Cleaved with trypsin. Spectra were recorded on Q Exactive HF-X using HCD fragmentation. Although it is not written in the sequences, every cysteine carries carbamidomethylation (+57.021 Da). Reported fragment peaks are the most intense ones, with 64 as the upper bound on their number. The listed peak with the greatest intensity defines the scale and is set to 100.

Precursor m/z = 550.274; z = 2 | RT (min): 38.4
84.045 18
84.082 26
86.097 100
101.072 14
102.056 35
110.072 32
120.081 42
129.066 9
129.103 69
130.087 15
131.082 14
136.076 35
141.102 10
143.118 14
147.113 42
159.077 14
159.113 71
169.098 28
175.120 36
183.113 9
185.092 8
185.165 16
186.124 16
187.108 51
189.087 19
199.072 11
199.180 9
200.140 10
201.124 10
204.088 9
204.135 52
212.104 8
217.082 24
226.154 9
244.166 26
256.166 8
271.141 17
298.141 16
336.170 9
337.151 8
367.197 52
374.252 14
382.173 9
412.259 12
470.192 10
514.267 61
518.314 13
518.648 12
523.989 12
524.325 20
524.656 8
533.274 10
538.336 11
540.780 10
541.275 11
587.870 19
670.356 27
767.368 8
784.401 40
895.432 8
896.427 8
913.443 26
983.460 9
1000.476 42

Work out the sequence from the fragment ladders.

The precursor ion (m/z 550.274, charge 2+) has a neutral mass of 1098.533 Da.

Series: y; read from: C-terminus; start: water plus a proton (19.018):
y1 147.113: +128.095 = K
y2 204.135: +57.022 = G
y3 367.197: +163.062 = Y
y4 514.267: +147.070 = F
y ion 670.356: +156.089 = perhaps R, or G + V (order unknown)
y ion 784.401: +114.045 = N
y ion 913.443: +129.042 = E
y ion 1000.476: +87.033 = S
Between the last y ion and the whole peptide (MH+): 99.06 = V

Reading, N- to C-terminus: VSEN[156.089]FYGK (unresolved stretches are given as masses).

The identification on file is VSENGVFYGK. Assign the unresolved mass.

Gap 156.089 -> GV (156.090)
Peptide mass: 1098.535 Da (calculated).

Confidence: 0.99
Peaks accounted for:
159.113 → a2
129.103 → y1-H2O
514.267 → y4
367.197 → y3
204.135 → y2
187.108 → b2
1000.476 → y9
147.113 → y1
120.081 → imm F
784.401 → y7
102.056 → imm E
136.076 → imm Y
169.098 → b2-H2O
670.356 → y6
913.443 → y8
84.082 → imm K-NH3
217.082 → internal-SE
189.087 → internal-SE-CO
84.045 → imm E-H2O
271.141 → internal-NGV
298.141 → b3-H2O
186.124 → y2-H2O
130.087 → y1-NH3
541.275 → precursor-H2O++
199.072 → internal-SE-H2O
470.192 → b5-NH3
767.368 → y7-NH3
895.432 → y8-H2O